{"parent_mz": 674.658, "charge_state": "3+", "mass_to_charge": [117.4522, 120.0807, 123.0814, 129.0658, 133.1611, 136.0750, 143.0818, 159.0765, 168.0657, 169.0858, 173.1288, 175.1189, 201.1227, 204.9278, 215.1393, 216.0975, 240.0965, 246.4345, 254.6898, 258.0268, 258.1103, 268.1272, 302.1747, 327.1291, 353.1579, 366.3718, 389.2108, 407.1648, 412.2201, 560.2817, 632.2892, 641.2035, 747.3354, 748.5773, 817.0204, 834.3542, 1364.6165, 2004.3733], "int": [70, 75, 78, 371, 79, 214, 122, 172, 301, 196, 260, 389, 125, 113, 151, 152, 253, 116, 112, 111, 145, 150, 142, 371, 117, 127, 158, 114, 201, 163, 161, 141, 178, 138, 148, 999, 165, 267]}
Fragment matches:
m/z 175.1189: y1 +R
m/z 389.2108: y3 +VD
m/z 632.2892: y5 +NE
m/z 747.3354: y6 +D
m/z 834.3542: y7 +S
m/z 1364.6165: y13
m/z 258.1103: b2 +EQ
m/z 240.0965: b2-H2O
m/z 327.1291: b3-H2O
m/z 216.0975: int. GAS
Plausible peptides:
- EQSISITGASTLSDNEVDR, probability 90%
Modified residues: none | Monoisotopic mass: 2020.9549 Da | Share of listed intensity explained: 40% | Bond coverage: 7 of 18 | Residues whose order the peaks leave open: E1-Q2, S3-I6, T7-L12, N15-E16, V17-D18

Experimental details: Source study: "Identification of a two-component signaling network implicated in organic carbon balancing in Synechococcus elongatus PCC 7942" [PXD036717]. In terms of species, the sample is from Synechococcus elongatus PCC 7942 = FACHB-805. Sample details: strain: PCC 7942; material: cells; genotype: sucrose export strain (CscB-SPS); extract: streptavidin-enriched biotinylated proteins; comparison: RpaA-APEX2 bait versus parent strain without fusion. Digestion enzyme: trypsin. Instrument used: Q Exactive. Fragment m/z values are singly charged equivalents where a charge could be assigned, and as recorded otherwise.